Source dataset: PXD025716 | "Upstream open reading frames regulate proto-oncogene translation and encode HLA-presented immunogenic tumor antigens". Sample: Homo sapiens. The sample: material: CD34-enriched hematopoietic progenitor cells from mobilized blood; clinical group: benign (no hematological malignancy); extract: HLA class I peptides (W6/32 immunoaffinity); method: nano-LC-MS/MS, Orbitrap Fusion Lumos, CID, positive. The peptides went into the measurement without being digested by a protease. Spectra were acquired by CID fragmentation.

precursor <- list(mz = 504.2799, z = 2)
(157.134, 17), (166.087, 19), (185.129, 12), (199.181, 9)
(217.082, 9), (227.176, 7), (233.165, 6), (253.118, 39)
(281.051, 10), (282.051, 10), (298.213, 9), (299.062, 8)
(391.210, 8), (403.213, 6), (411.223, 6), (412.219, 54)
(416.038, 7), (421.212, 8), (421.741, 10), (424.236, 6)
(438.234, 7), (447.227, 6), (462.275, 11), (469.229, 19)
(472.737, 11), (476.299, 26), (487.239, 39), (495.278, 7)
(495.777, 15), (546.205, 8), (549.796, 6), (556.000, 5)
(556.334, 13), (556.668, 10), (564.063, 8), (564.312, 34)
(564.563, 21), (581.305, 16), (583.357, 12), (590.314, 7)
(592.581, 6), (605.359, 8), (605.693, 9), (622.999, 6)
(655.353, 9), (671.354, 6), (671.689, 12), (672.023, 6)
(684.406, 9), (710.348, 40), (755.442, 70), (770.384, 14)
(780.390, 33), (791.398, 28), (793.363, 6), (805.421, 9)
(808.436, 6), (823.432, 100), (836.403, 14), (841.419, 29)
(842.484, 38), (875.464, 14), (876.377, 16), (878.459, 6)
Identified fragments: 157.134 = a2, 166.087 = y1, 185.129 = b2, 199.181 = int II-CO, 227.176 = int II, 253.118 = y2, 298.213 = b3, 403.213 = y7-H2O++, 412.219 = y7++, 421.741 = b8++, 495.278 = parent-H2O++, 581.305 = y5, 583.357 = b5, 684.406 = b6, 710.348 = y6, 755.442 = b7, 805.421 = y7-H2O, 823.432 = y7
Sequence: AIIERTASF
Confidence: 99%
PTMs: none
Formula: C45H74N12O14
Theoretical neutral mass: 1006.5447 Da
Error: +0.5 ppm
Intensity explained: 43%
Bonds covered: 7 of 8
Neutral mass: 1006.545 Da
Order taken from the database: A1-I2